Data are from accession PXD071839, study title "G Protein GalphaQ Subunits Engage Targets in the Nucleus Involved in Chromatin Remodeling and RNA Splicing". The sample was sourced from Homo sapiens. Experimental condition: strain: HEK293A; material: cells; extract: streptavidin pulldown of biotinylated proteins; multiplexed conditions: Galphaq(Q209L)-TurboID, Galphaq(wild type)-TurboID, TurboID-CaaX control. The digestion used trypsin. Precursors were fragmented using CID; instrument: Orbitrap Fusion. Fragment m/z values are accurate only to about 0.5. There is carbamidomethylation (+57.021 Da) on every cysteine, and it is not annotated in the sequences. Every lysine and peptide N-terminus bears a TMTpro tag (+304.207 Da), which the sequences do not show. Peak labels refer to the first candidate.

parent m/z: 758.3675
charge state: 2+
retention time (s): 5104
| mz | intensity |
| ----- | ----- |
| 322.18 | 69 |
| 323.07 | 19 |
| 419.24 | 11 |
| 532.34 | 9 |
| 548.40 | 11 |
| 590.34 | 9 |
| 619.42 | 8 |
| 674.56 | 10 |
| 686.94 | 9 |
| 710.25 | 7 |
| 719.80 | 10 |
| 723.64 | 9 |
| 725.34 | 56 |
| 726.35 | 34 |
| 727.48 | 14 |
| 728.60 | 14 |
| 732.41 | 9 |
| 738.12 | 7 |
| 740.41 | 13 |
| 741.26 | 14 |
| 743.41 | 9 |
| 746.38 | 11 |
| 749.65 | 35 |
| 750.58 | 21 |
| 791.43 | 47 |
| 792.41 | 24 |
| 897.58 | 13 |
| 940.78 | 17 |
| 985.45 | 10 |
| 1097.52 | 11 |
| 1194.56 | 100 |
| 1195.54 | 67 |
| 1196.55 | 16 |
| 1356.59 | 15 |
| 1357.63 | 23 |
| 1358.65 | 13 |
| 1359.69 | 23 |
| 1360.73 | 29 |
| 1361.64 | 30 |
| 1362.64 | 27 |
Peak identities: y2 (322.18); b1 (419.24); b2 (532.34); b3 (619.42); y5 (725.34); y5 isotope (726.35); prec-H2O^2+ (749.65); b5 (791.43); b5 isotope (792.41); y9 (1097.52); b8 (1194.56); b8 isotope (1195.54)
Candidate peptides:
- NLSGDCQDFR [98%]
Mass error: +6.3 ppm; Explained intensity: 53%; Protein match: Microtubule-actin cross-linking factor 1, isoforms 6/7 (MACF1, O94854); Residues: 211-220; Precursor neutral mass: 1514.720 Da; Order taken from the database: G4-D5, C6-D8, F9-R10